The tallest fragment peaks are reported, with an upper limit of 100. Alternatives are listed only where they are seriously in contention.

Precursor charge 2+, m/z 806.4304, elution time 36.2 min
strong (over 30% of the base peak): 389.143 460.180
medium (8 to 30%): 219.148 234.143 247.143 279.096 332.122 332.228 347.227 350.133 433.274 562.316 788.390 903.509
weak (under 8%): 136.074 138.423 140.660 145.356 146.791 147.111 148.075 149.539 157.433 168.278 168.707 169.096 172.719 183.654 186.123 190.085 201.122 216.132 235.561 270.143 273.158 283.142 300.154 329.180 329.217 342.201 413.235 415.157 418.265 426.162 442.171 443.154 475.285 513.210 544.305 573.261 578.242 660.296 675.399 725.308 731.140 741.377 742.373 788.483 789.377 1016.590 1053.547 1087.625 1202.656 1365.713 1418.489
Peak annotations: 136.074 is imm(Y), 147.111 is y1, 219.148 is a2, 247.143 is b2, 300.154 is int. DAI, 332.228 is y2, 342.201 is int. IDI, 350.133 is int. YDA, 413.235 is int. AIDI, 426.162 is int. FYD, 433.274 is y3, 544.305 is y4-H2O, 562.316 is y4, 675.399 is y5, 788.483 is y6, 903.509 is y7, 1016.590 is y8, 1087.625 is y9, 1202.656 is y10, 1365.713 is y11
Assignment: VFYDAIDIIETK[Carbamidomethyl]K - 0.85
Mods: carbamidomethylation on K12; Calculated mass: 1610.8556 Da; Error: -5.8 ppm; Backbone bonds with an ion: 11 of 12; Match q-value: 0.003; Protein match: Small ribosomal subunit protein uS7 (rpsG, A5FMY4); Location: 41-53; Species: Flavobacterium johnsoniae; Observed mass: 1610.846 Da; Order not shown by the fragments: V1-F2

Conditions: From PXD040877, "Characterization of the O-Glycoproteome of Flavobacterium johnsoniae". The analysed material came from Flavobacterium johnsoniae UW101. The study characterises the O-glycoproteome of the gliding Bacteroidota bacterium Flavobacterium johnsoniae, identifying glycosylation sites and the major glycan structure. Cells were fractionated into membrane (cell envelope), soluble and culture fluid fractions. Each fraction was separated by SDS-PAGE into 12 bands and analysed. Conditions of this sample: strain: UW101; material: soluble fraction; extract: SDS-PAGE gel bands, trypsin digest. The enzyme used for digestion was trypsin. Tandem mass spectra were obtained on Orbitrap Fusion Lumos.